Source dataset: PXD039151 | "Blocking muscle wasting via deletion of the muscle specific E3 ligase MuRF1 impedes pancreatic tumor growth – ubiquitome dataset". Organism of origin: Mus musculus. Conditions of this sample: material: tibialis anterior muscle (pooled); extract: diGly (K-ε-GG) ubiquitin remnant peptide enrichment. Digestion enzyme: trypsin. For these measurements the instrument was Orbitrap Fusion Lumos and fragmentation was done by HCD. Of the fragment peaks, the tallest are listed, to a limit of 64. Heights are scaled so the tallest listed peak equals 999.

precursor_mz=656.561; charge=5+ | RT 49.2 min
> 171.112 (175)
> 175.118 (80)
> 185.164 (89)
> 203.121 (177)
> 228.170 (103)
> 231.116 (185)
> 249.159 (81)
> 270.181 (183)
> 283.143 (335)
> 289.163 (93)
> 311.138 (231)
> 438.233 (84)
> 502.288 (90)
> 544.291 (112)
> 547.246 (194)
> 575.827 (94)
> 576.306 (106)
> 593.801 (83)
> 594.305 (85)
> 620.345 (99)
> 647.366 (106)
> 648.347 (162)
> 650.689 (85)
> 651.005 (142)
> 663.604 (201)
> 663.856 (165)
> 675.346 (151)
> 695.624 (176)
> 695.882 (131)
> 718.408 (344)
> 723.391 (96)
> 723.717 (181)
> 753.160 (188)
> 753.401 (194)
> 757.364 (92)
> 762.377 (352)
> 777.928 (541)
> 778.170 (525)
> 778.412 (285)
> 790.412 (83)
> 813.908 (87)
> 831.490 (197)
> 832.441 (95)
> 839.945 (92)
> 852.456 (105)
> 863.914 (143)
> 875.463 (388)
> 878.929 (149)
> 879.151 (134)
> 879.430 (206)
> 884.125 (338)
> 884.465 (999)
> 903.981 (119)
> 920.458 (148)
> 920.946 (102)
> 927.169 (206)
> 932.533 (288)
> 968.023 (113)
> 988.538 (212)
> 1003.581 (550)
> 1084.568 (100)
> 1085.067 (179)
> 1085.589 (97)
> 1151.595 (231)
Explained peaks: 175.118 y1 +R, 289.163 y3 +GG, 547.246 y5 +EE, 675.346 y6 +K, 762.377 y7 +S, 875.463 y8 +L, 438.233 y8++, 988.538 y9 +I, 1151.595 y10 +Y, 576.306 y10++, 790.412 y14++, 839.945 y15++ +V, 903.981 y16++ +K, 968.023 y17++ +Q, 1085.067 y19++ +PH, 723.717 y19+++, 884.465 y24+++, 927.169 y25+++ +K, 171.112 b2 +GL, 270.181 b3 +V, 852.456 b9-NH3
Sequences that fit:
1. GLVMVKPGSIQPHQKVEAQ[+0.9840]VYILSKEEGGR (confidence 0.45)
2. GLVMVKPGSIQPHQKVEAQVYILSKEEGGR selected as M+1 (confidence 0.40)
From protein: Elongation factor Tu, mitochondrial (Tufm, Q8BFR5)
Residues: 337-366
Organism: Mus musculus